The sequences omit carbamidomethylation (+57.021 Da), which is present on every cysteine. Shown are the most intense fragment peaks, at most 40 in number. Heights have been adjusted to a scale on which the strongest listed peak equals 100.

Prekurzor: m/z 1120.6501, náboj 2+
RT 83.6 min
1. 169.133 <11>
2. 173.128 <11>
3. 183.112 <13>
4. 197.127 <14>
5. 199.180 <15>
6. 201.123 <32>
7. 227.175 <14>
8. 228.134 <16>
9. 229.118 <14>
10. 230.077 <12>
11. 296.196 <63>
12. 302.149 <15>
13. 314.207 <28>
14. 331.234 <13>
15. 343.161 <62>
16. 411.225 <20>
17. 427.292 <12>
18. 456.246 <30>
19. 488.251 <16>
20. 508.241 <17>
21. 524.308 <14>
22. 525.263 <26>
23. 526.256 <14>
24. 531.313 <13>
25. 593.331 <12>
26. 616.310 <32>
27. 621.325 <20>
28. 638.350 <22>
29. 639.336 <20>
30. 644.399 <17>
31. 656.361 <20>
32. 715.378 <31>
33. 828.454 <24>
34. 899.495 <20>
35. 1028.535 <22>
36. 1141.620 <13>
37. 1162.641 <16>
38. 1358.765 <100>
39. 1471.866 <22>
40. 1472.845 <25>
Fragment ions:
mz,ion
331.234,y(3) +LAK
531.313,y(5) +AE
644.399,y(6) +L
1162.641,y(10)
1358.765,y(12) +PV
201.123,b(2) +LS
314.207,b(3) +L
427.292,b(4) +L
656.361,b(6) +ND
183.112,b(2)-H2O
296.196,b(3)-H2O
524.308,b(5)-NH3
638.350,b(6)-H2O
639.336,b(6)-NH3
173.128,a(2)
169.133,int PV-CO
197.127,int PV
199.180,int LL-CO
227.175,int LL
228.134,int LN
229.118,int DI
230.077,int ND
343.161,int LND
456.246,int LLND
488.251,int PVYQ
616.310,int PVYQQ
715.378,int PVYQQV
Match: LSLLNDILPVYQQVLAELAK
Reliability: almost certain
Formula: C104H174N24O30; Calculated monoisotopic mass: 2239.2828 Da; Precursor error: +1.3 ppm; Backbone bonds with an ion: 9 of 19; Protein: 5-methyltetrahydropteroyltriglutamate--homocysteine methyltransferase (metE, Q8X8L5); Protein positions: 181-200; Order not shown by the fragments: L1-S2, N5-D6, P9-V10, Y11-V14, A16-E17, L18-K20

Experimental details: The sample derives from Escherichia coli. Cleavage enzyme: trypsin. Spectra were acquired by HCD fragmentation; the instrument was Q Exactive.